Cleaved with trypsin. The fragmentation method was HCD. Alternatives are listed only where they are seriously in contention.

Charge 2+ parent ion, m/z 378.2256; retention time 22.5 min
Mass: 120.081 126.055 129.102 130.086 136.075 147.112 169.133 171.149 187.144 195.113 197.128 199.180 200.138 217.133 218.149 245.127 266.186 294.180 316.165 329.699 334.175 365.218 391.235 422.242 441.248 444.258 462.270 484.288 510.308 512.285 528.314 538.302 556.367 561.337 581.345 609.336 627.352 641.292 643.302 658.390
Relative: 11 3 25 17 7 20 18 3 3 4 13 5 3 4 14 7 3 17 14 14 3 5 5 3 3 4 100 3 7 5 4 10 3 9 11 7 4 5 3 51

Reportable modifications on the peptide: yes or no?
No.

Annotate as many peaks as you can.
mz,ion
120.081,imm(F)
129.102,y1-18
130.086,y1-17
147.112,y1
169.133,PV-28 internal
195.113,b2
197.128,PV internal
200.138,y2-18
217.133,PF-28 internal
218.149,y2
245.127,PF internal
266.186,a3
294.180,b3
316.165,PFA internal
329.699,y6^2+
365.218,y3
391.235,b4
441.248,PVPF internal
444.258,y4-18
462.270,y4
510.308,a5
512.285,PVPFA internal
538.302,b5
561.337,y5
581.345,a6
609.336,b6
658.390,y6

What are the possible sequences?
PPVPFAK
Est. probability: 99%
Lower-ranked matches: none found

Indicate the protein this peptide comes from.
Protein disulfide-isomerase (PDIA4, A0A2B4RUX0), residues 119 to 125.